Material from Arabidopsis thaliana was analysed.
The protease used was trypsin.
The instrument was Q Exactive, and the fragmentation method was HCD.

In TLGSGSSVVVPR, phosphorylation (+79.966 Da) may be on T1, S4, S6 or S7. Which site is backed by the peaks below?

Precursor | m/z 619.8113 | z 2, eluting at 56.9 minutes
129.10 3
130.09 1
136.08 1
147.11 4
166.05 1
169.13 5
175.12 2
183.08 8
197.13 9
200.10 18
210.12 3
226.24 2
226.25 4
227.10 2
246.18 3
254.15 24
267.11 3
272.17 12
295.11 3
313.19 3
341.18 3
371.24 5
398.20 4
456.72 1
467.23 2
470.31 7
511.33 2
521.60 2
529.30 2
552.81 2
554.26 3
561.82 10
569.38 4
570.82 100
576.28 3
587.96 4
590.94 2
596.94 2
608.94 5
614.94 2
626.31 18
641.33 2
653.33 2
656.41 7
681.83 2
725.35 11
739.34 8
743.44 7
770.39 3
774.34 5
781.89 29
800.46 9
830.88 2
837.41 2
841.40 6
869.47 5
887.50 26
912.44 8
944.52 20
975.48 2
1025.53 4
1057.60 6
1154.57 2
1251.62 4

It is T1, and not S4, that fits y9 at 887.50, y10 at 944.52 and y11 at 1057.60. T1 accounts for y8 at 800.46, y9 at 887.50 and y10 at 944.52, which S6 cannot do. Agreement with y8 at 800.46, y9 at 887.50 and y10 at 944.52 is found for T1 but not for S7. The site turns out to be T1: T[Phospho]LGSGSSVVVPR.

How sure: 0.99
Peaks accounted for: {"570.82": "parent-H3PO4^2", "887.50": "y9", "254.15": "b3-H3PO4", "944.52": "y10", "272.17": "y2", "800.46": "y8", "197.13": "b2-H3PO4", "470.31": "y4", "743.44": "y7", "656.41": "y6", "1057.60": "y11", "371.24": "y3", "869.47": "b10-H3PO4", "398.20": "b5-H3PO4", "569.38": "y5", "341.18": "b4-H3PO4", "267.11": "a2", "295.11": "b2", "529.30": "y11^2", "175.12": "y1"}